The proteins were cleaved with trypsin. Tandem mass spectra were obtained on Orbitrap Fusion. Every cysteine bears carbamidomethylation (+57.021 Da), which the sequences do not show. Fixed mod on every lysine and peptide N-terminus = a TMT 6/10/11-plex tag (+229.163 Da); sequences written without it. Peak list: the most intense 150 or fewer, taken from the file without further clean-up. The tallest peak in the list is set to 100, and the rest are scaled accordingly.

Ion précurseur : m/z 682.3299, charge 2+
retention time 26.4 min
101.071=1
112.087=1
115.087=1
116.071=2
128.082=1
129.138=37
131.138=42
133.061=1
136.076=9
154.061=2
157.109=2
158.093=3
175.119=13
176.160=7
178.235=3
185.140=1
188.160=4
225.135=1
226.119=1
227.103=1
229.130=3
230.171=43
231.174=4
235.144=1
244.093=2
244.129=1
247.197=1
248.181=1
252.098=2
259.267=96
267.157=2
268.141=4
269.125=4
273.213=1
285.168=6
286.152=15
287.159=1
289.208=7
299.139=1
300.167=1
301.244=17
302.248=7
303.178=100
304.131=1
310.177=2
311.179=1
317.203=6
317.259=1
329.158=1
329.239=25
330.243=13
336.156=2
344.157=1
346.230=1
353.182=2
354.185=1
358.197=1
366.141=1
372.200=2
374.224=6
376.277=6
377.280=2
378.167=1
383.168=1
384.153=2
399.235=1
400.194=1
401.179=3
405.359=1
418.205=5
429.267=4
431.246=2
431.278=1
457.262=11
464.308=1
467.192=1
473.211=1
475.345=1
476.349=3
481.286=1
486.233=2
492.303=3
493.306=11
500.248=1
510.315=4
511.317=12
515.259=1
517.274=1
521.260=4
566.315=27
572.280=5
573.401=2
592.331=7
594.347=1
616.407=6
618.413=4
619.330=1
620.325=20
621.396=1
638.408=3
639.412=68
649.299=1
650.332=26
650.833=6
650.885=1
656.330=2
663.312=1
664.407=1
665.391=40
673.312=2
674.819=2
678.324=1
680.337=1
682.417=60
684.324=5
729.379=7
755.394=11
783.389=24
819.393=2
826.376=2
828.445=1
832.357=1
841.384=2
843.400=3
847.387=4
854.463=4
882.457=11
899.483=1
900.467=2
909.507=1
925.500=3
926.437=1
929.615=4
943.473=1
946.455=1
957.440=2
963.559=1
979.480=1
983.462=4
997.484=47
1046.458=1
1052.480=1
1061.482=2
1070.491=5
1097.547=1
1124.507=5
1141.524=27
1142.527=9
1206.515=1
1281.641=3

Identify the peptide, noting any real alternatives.
SGM[Oxidation]YYVN[Deamidated]QR
Probability: 99%
Also possible: none close

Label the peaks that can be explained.
303.178  y2
997.484  b7-CH4SO
230.171  intact tag
131.138  reporter ion
129.138  reporter ion
650.332  precursor-CH4SO²⁺
783.389  b5-CH4SO
620.325  b4-CH4SO
286.152  y2-NH3
175.119  y1
882.457  b6-CH4SO
457.262  b3-CH4SO
136.076  immonium Y
289.208  a1
285.168  y2-H2O
650.833  precursor-CH4SO²⁺+i
317.203  b1
374.224  b2
684.324  b4
418.205  y3
231.174  intact tag+i
847.387  b5
521.260  b3
983.462  y8-CH4SO
843.400  y6
401.179  y3-NH3
158.093  y1-NH3
819.393  a5
656.330  a4
1061.482  b7
826.376  y6-NH3
157.109  y1-H2O
946.455  b6
680.337  y5
112.087  immonium R-NH3
400.194  y3-H2O
517.274  y4
346.230  a2
500.248  y4-NH3
378.167  internal YVN[Deamidated]
663.312  y5-NH3
926.437  y7-CH4SO
101.071  immonium Q

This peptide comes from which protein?
Small ribosomal subunit protein uS2 (rpsB, P21464), residues 87 to 95.

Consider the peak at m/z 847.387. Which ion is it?
For m/z 847.387, the assignment is b5: the first 5 residues (SGMYY), charge 1+.

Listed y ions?
y1, y2, y3, y4, y5 and y6.

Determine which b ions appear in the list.
b1, b2, b3, b4, b5, b6 and b7.